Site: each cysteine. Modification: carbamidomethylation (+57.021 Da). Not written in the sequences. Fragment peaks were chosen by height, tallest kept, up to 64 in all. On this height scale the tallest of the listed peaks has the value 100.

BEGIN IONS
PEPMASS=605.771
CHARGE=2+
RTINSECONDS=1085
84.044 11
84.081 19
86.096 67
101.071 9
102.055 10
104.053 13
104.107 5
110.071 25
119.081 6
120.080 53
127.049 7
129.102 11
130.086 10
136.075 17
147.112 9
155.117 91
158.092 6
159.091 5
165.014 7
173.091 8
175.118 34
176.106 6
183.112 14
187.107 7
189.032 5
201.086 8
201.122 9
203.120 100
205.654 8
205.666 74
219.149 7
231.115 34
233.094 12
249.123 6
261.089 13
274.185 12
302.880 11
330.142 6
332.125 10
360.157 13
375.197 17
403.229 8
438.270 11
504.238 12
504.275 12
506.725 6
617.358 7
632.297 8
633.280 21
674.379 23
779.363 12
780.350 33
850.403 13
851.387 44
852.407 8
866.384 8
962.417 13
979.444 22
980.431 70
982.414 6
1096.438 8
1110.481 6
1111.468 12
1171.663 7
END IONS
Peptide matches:
1. VMEAFEQ[Deamidated]AER (high)
Mods: deamidation on Q7; Calculated mass: 1209.5336 Da; Intensity explained: 47%; Cleavages seen: 8 of 9; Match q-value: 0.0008; Stretches of unproven order: A8-E9
Matched peaks:
175.118 y1
375.197 y3
504.238 y4
633.280 y5
780.350 y6
851.387 y7
980.431 y8
1111.468 y9
231.115 b2
360.157 b3
158.092 y1-NH3
962.417 y8-H2O
203.120 a2
173.091 int EA-CO
201.086 int EA
233.094 int ME-CO
261.089 int ME
332.125 int MEA
84.044 imm. E-H2O
102.055 imm. E
104.053 imm. M
120.080 imm. F

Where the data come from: The origin of the sample is Mus musculus. Sample conditions: genotype: wild type; treatment: anti-DBT antibody pull-down. Protease used: trypsin. How were the spectra acquired? On Q Exactive, using HCD.